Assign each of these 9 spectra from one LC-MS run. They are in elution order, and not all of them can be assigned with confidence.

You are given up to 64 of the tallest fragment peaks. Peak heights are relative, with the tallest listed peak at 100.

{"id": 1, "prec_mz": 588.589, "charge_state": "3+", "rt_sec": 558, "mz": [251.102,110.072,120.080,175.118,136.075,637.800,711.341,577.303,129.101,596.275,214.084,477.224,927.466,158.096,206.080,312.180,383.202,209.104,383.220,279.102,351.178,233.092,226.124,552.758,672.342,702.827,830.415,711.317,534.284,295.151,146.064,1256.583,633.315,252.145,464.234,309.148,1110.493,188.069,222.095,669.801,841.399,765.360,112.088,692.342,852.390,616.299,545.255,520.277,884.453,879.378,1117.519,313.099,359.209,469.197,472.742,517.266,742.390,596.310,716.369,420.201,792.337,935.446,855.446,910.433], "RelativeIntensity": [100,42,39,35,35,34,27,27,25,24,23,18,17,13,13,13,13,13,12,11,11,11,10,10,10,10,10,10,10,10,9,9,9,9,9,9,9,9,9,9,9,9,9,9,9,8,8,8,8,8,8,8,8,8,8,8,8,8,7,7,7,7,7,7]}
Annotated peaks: 175.118 -> y1 +R, 312.180 -> y2 +H, 383.220 -> y3 +A, 520.277 -> y4 +H, 577.303 -> y5 +G, 472.742 -> y8^2 +PNR, 552.758 -> y9^2 +C[Carbamidomethyl], 596.275 -> y10^2 +S, 669.801 -> y11^2 +M[Oxidation], 279.102 -> b2 +DY, 295.151 -> y2-17, 716.369 -> y6-17, 830.415 -> y7-17, 927.466 -> y8-17, 464.234 -> y8-17^2, 637.800 -> y11-64^2, 251.102 -> a2, 209.104 -> int HA, 110.072 -> imm. H, 112.088 -> imm. R-17, 120.080 -> imm. F, 136.075 -> imm. Y
Top hit: DYFM[Oxidation]SC[Carbamidomethyl]PNRGHAHR (0.99)
Modifications: oxidation on M4 and carbamidomethylation on C6 | Chemical formula: C73H106N26O22S2 | Intensity explained: 53% | Bond coverage: 10 of 13 | Neutral mass: 1762.745 Da

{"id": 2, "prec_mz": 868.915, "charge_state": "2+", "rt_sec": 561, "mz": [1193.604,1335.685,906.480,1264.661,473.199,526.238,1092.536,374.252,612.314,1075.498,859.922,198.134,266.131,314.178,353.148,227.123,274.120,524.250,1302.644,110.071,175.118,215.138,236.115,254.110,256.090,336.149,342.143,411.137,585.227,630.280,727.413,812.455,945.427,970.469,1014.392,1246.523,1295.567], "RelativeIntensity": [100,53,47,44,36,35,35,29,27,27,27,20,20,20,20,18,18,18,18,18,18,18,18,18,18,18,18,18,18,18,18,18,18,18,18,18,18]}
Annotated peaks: 175.118 -> y1 +R, 374.252 -> y3 +AK, 906.480 -> y8, 1092.536 -> y10 +GE, 1193.604 -> y11 +T, 1335.685 -> y13 +AA, 473.199 -> b5, 256.090 -> b3-18, 1246.523 -> b13-18, 859.922 -> parent-18^2
Top hit: DSAQAATGEC[Carbamidomethyl]TATVAKR (0.90)
Modifications: carbamidomethylation on C10 | Chemical formula: C68H117N23O28S | Intensity explained: 41% | Bond coverage: 7 of 16 | Neutral mass: 1735.815 Da

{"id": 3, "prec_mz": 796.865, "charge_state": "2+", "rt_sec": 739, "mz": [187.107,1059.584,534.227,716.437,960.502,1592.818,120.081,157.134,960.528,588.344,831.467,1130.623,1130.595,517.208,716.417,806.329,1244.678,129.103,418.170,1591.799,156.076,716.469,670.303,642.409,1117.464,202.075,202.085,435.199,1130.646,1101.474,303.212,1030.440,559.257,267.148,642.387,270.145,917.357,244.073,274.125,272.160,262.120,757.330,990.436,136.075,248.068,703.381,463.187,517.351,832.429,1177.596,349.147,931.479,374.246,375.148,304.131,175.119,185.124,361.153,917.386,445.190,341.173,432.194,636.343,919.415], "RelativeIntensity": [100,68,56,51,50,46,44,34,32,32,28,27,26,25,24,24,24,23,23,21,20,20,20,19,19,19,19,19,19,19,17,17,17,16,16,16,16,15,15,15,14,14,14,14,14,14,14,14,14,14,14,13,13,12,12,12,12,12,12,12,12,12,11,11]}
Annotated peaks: none made
Top hit: unknown
Neutral mass: 1591.715 Da

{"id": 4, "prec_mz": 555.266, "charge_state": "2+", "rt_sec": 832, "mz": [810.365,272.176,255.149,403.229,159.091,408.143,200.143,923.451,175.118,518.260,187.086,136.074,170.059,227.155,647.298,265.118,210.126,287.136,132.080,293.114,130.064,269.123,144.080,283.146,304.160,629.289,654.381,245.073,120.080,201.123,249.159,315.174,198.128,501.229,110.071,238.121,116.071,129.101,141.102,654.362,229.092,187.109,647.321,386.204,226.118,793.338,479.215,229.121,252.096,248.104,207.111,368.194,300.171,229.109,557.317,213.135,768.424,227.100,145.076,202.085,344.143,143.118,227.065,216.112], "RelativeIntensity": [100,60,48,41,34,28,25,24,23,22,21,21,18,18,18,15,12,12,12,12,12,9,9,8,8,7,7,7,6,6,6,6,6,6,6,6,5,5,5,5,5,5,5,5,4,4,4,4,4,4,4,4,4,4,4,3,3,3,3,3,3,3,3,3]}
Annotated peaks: 175.118 -> y1 +R, 304.160 -> y2 +E, 403.229 -> y3 +V, 518.260 -> y4 +D, 647.298 -> y5 +E, 810.365 -> y6 +Y, 923.451 -> y7 +I, 300.171 -> b2 +WI, 287.136 -> y2-17, 386.204 -> y3-17, 501.229 -> y4-17, 629.289 -> y5-18, 793.338 -> y6-17, 272.176 -> a2, 265.118 -> int YE-28, 293.114 -> int YE, 344.143 -> int EDV, 408.143 -> int YED, 136.074 -> imm. Y, 159.091 -> imm. W
Top hit: WIYEDVER (0.99)
Modifications: none | Chemical formula: C51H72N12O16 | Intensity explained: 56% | Bond coverage: 7 of 7 | Neutral mass: 1108.517 Da

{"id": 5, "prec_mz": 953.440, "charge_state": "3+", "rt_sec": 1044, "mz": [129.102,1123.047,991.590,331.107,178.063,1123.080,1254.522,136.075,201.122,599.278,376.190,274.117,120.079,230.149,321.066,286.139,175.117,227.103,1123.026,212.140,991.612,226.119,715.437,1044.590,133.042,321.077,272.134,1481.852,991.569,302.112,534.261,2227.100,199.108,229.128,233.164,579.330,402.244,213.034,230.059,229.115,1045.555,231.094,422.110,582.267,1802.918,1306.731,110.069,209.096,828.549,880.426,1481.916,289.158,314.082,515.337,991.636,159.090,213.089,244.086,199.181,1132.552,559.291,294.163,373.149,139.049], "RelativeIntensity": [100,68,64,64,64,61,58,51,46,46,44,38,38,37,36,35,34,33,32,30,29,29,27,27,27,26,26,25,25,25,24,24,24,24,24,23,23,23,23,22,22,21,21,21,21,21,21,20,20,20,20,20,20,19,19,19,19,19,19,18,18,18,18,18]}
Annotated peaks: 175.117 -> y1 +R, 289.158 -> y2 +N, 402.244 -> y3 +L, 515.337 -> y4 +I, 715.437 -> y6 +SL, 991.590 -> y8 +YL, 321.066 -> b2 +C[Carbamidomethyl]C[Carbamidomethyl], 422.110 -> b3 +T, 272.134 -> y2-17, 133.042 -> a1, 136.075 -> imm. Y
Top hit: C[Carbamidomethyl]C[Carbamidomethyl]TKPESERM[Oxidation]PC[Carbamidomethyl]AEDYLSLILNR (0.85)
Modifications: carbamidomethylation on C1, carbamidomethylation on C2, oxidation on M10 and carbamidomethylation on C12 | Chemical formula: C117H192N34O41S4 | Intensity explained: 18% | Bond coverage: 8 of 22 | Neutral mass: 2857.298 Da

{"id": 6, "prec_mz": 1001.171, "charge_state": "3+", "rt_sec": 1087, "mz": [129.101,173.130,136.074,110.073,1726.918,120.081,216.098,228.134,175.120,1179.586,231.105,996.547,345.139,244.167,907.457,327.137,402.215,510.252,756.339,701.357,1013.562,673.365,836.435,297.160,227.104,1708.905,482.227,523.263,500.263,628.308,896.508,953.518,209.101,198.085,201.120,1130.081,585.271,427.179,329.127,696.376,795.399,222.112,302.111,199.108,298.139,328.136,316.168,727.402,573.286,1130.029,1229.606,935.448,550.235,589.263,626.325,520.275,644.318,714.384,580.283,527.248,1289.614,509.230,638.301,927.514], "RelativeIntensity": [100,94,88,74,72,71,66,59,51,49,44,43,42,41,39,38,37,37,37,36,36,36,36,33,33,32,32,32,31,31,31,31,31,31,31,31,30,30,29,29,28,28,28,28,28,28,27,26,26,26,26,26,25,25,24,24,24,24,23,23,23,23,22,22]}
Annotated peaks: 175.120 -> y1 +R, 1013.562 -> y8, 1726.918 -> y14, 1179.586 -> y20^2, 201.120 -> b2 +SI, 644.318 -> b6, 996.547 -> y8-17, 1708.905 -> y14-18, 297.160 -> b3-18, 298.139 -> b3-17, 527.248 -> b5-18, 626.325 -> b6-18, 173.130 -> a2, 345.139 -> int NTE, 110.073 -> imm. H, 120.081 -> imm. F
Top hit: SINTEVVAC[Carbamidomethyl]SVDSQFTHLAWINTPRR (0.60)
Neutral mass: 3000.491 Da

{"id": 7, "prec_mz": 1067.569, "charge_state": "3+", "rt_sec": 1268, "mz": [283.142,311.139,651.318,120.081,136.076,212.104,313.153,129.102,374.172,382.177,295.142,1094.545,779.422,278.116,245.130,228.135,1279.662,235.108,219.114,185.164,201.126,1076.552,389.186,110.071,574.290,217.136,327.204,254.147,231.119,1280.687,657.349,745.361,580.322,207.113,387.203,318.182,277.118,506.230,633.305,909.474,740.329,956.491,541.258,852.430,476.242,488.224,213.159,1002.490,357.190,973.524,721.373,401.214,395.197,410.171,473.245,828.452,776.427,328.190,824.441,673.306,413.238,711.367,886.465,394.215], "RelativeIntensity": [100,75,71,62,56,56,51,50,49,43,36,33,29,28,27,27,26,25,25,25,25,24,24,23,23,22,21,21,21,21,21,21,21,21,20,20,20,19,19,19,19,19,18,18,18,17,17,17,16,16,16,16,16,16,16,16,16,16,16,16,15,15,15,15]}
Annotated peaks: 651.318 -> y5, 779.422 -> y6 +K, 1094.545 -> y8 +WE, 1279.662 -> y10 +GK, 213.159 -> b2 +VL, 328.190 -> b3 +D, 886.465 -> b8, 129.102 -> y1-18, 389.186 -> y3-18, 633.305 -> y5-18, 1076.552 -> y8-18, 185.164 -> a2, 295.142 -> int PNT-18, 313.153 -> int PNT, 318.182 -> int VFA, 327.204 -> int LVN, 374.172 -> int PFE, 120.081 -> imm. F, 136.076 -> imm. Y
Top hit: VLDPNTVFALVNYISFKGKWEKPFEMK (0.90)
Modifications: none | Chemical formula: C153H230N34O39S | Intensity explained: 38% | Bond coverage: 7 of 26 | Neutral mass: 3199.685 Da

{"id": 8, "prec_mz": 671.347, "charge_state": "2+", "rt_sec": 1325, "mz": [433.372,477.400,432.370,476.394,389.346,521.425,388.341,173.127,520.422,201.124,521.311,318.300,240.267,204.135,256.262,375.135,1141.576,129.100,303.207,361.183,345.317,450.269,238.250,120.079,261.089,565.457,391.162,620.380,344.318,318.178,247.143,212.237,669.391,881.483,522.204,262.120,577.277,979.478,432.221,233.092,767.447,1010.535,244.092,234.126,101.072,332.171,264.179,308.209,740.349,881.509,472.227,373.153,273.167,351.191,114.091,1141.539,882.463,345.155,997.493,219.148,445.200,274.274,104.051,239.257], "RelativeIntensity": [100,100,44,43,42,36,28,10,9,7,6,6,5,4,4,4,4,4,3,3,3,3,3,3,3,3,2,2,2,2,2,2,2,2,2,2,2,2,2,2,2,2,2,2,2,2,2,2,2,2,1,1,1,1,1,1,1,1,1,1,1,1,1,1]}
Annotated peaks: 204.135 -> y2 +GK, 303.207 -> y3 +V, 450.269 -> y4 +F, 521.311 -> y5 +A, 620.380 -> y6 +V, 767.447 -> y7 +F, 881.483 -> y8 +N, 1010.535 -> y9 +E, 1141.576 -> y10 +M, 201.124 -> b2 +TV, 173.127 -> a2, 104.051 -> imm. M, 120.079 -> imm. F
Top hit: TVMENFVAFVGK (0.90)
Modifications: none | Chemical formula: C62H96N14O17S | Intensity explained: 9% | Bond coverage: 9 of 11 | Neutral mass: 1340.679 Da

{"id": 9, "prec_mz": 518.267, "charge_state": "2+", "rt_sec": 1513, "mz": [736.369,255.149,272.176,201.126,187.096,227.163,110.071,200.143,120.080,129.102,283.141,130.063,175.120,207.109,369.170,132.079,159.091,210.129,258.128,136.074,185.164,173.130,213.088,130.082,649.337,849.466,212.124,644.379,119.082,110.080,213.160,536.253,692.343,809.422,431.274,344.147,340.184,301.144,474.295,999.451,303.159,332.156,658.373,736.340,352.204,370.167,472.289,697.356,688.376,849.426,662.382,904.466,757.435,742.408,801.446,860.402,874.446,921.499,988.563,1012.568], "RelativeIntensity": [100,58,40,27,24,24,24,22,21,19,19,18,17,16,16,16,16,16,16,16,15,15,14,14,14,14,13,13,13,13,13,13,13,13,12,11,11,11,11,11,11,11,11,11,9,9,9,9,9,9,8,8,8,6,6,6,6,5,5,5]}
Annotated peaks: none made
Top hit: no peptide assigned
Neutral mass: 1034.519 Da

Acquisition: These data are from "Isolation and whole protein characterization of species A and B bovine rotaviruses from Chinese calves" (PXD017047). Sample organism: Bos taurus. Virus semi-purified by Ni-NTA chromatography, TCA precipitation, urea solubilisation, DTT/IAA reduction-alkylation, trypsin digestion, C18 desalting; 30-min C18 nanoLC gradient on TripleTOF 5600, data-dependent acquisition. Digest: trypsin. The data come from TripleTOF 5600.